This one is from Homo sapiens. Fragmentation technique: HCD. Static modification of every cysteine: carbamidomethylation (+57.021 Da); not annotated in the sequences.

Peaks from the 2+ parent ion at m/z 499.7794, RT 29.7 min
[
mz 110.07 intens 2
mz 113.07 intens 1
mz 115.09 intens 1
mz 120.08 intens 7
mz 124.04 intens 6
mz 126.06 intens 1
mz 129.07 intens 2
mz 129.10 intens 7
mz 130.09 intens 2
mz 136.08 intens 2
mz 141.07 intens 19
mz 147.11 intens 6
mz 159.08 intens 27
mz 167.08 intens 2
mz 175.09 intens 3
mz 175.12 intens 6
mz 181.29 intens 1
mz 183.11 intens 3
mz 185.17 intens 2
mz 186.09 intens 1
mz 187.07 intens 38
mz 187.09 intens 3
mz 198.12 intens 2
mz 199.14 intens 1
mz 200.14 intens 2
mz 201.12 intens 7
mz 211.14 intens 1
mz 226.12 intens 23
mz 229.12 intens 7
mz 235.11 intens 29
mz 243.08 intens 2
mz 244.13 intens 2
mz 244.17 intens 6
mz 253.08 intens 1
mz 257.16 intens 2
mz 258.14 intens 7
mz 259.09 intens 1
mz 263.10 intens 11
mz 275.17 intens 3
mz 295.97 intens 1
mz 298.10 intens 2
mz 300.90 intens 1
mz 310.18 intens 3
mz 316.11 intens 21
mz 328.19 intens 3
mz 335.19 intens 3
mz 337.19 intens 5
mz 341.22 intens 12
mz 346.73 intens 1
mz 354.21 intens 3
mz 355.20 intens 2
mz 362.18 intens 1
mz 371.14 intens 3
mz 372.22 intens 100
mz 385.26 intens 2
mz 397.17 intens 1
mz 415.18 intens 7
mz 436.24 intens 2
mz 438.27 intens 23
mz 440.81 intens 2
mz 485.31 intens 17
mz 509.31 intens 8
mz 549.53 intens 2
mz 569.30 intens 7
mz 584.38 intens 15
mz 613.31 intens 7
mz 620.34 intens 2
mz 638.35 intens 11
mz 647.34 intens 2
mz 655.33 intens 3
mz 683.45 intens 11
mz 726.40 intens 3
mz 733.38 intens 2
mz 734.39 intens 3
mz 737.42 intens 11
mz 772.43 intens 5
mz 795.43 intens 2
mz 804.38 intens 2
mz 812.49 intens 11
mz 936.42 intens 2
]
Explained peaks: 147.11: y1 +K | 275.17: y2 +Q | 372.22: y3 +P | 485.31: y4 +I | 584.38: y5 +V | 683.45: y6 +V | 812.49: y7 +E | 187.07: b2 +GE | 316.11: b3 +E | 415.18: b4 +V | 129.10: y1-H2O | 130.09: y1-NH3 | 257.16: y2-H2O | 258.14: y2-NH3 | 354.21: y3-H2O | 355.20: y3-NH3 | 298.10: b3-H2O | 397.17: b4-H2O | 159.08: a2 | 198.12: internal-PQ-CO | 199.14: internal-VV | 201.12: internal-EV-CO | 211.14: internal-IP | 226.12: internal-PQ | 229.12: internal-EV | 259.09: internal-EE | 310.18: internal-EVV-H2O | 328.19: internal-EVV | 438.27: internal-VIPQ
Match: GEEVVIPQK (99%)
Modified residues: none | Elemental formula: C44H75N11O15 | Error: -0.2 ppm | Matched intensity: 62% | Bonds covered: 7 of 8 | From protein: Nucleolin (NCL, P19338) | Location: 43-51 | Organism: Homo sapiens | Order taken from the database: G1-E2